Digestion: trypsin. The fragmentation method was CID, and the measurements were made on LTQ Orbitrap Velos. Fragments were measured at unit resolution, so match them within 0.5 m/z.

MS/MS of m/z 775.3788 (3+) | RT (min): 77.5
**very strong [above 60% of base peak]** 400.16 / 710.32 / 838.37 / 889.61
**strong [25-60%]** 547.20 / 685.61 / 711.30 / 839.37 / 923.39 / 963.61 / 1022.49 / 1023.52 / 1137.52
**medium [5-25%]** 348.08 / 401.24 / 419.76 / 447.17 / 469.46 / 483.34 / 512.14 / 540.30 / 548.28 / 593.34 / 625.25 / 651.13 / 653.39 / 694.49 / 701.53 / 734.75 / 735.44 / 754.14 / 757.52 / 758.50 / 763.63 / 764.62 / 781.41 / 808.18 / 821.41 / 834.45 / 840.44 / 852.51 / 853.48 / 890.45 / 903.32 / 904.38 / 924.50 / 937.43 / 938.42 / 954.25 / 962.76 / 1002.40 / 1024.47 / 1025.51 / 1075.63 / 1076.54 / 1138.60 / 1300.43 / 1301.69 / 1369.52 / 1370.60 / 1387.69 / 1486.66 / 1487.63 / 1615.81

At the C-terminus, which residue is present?
Arginine, written R.

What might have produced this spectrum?
LPDDVLQAAVDYSVQYM[Oxidation]PQR
How sure: confident
Next best: none close

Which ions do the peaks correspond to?
y3+ at 400.16, y4+ at 547.20, y5+ at 710.32, y6+ at 838.37, y6++ at 419.76, y7+ at 937.43, y7++ at 469.46, y8+ at 1024.47, y11++ at 701.53, b5+ at 540.30, b6+ at 653.39, b7+ at 781.41, b8+ at 852.51, b9+ at 923.39, b10+ at 1022.49, b11+ at 1137.52, b13+ at 1387.69, b13++ at 694.49, b14+ at 1486.66, b15++ at 808.18, b16++ at 889.61, b17++ at 962.76, b19++ at 1075.63, y6-NH3+ at 821.41, b8-H2O+ at 834.45, b14-H2O++ at 734.75, b18-H2O++ at 1002.40, b10++ or a5+ at 512.14, y3+ M+1 at 401.24, y4+ M+1 at 548.28, y5+ M+1 at 711.30, y6+ M+1 at 839.37, b8+ M+1 at 853.48, b9+ M+1 at 924.50, y7+ M+1 at 938.42, b10+ M+1 at 1023.52, y8+ M+1 at 1025.51, b11+ M+1 at 1138.60, b14+ M+1 at 1487.63

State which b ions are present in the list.
b5, b6, b7, b8, b9, b10, b11, b13, b14, b15, b16, b17 and b19.

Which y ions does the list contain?
y3, y4, y5, y6, y7, y8 and y11.